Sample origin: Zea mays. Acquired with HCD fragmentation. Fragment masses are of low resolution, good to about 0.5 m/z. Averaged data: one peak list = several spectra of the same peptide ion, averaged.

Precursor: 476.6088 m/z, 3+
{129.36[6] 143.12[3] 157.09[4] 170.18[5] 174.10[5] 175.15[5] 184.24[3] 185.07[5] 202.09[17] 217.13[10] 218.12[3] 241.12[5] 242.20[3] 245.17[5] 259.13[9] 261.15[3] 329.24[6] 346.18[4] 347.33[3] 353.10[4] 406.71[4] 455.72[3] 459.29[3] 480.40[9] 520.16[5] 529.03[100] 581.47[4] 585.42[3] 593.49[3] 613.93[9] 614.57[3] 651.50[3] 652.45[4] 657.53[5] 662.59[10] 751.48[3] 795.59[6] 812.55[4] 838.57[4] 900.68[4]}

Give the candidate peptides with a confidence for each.
NSGIPFTIIRPGR (firm)

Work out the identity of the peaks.
y3 at 329.24, y7 at 812.55, y8^2 at 480.40, y9^2 at 529.03, y10^2 at 585.42, y11^2 at 613.93, y12^2 at 657.53, b2 at 202.09, b3 at 259.13, y1-H2O at 157.09, y5-NH3 at 581.47, b2-NH3 at 185.07, b3-H2O at 241.12, a2 at 174.10